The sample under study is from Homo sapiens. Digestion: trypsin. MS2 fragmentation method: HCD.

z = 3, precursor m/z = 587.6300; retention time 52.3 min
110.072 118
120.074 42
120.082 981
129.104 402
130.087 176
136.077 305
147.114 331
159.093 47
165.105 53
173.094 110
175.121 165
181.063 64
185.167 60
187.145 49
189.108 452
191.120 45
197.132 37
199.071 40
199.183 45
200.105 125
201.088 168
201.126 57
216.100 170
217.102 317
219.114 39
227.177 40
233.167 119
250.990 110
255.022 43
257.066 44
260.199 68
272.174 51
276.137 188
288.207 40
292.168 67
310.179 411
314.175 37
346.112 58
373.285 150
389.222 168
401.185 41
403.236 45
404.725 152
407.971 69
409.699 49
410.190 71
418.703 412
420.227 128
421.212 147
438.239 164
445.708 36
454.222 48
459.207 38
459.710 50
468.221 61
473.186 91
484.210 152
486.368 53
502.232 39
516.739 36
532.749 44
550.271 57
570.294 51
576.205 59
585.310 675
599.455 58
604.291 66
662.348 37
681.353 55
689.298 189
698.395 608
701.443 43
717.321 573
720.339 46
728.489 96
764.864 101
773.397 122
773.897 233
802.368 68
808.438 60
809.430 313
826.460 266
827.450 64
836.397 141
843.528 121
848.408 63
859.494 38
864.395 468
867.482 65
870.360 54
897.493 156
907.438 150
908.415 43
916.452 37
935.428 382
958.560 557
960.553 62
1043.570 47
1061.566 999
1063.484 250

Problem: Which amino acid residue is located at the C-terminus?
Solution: The residue is lysine (K).

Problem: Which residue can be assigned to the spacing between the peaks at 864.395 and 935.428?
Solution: Measured gap 71.033 versus residue mass 71.037: a match to alanine (A).

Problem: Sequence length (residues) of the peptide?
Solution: 14 amino acid residues.

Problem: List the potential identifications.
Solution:
1) SQTRDEFAQLFQYK	0.99

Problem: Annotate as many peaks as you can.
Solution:
mz,ion
147.114,y1 +K
310.179,y2 +Y
438.239,y3 +Q
585.310,y4 +F
698.395,y5 +L
826.460,y6 +Q
897.493,y7 +A
773.397,y12^2
216.100,b2 +SQ
717.321,b6
864.395,b7 +F
935.428,b8 +A
468.221,b8^2
1063.484,b9 +Q
129.104,y1-H2O
130.087,y1-NH3
292.168,y2-H2O
420.227,y3-H2O
421.212,y3-NH3
809.430,y6-NH3
199.071,b2-NH3
459.710,b8-NH3^2
836.397,a7
907.438,a8
191.120,int. FA-CO
200.105,int. AQ
219.114,int. FA
276.137,int. FQ
389.222,int. QLF
401.185,int. RDE
502.232,int. TRDE
120.082,F immonium
136.077,Y immonium